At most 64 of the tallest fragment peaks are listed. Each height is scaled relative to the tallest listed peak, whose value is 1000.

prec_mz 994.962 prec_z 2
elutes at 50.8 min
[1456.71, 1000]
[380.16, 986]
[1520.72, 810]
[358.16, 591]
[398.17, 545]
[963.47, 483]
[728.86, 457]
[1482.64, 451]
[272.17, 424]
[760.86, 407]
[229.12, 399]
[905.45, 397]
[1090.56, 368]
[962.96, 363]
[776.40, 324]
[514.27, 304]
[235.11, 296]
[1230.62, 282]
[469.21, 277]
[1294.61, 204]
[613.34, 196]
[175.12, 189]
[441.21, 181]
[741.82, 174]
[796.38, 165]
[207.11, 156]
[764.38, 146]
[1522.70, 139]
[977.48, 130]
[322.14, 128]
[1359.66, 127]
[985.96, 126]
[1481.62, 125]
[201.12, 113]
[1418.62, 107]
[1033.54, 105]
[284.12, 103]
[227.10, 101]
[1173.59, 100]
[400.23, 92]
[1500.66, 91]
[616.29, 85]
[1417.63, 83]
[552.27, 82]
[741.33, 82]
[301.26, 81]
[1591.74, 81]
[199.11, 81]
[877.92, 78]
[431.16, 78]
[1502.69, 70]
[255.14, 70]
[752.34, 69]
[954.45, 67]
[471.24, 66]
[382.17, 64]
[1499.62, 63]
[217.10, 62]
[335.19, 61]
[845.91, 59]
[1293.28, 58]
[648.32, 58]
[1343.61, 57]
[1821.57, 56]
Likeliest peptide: FSYAPEGM(ox)GKEYVNQPR, 99%
Mods: oxidation on M8
Molecular formula: C88H129N23O28S
Theoretical neutral mass: 1987.9098 Da
Matched intensity: 76%
Cleavages seen: 13 of 16
Neutral mass: 1987.909 Da
Residues whose order the peaks leave open: F1-S2, P5-E6, G7-M8
Fragment matches:
175.12,y1
199.11,internal-PE-28
207.11,a2
217.10,b2-18
227.10,internal-PE
235.11,b2
255.14,y2-17
272.17,y2
284.12,internal-PEG
322.14,internal-SYA
380.16,b3-18
398.17,b3
400.23,y3
431.16,internal-PEGM(ox)
441.21,a4
469.21,b4
514.27,y4
613.34,y5
728.86,y13-64^2
760.86,y13^2
764.38,y14-64^2
776.40,y6
796.38,y14^2
845.91,y15-64^2
877.92,y15^2
905.45,y7
962.96,p-64^2
963.47,p-64^2 M+1
985.96,p-18^2
1033.54,y8
1090.56,y9
1173.59,y10-64
1230.62,y11-64
1294.61,y11
1359.66,y12-64
1456.71,y13-64
1502.69,y13-18
1520.72,y13
1591.74,y14

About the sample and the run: Recorded for this sample: method: Q Exactive HF. Peptides were generated by digestion with trypsin. The method of fragmentation was HCD.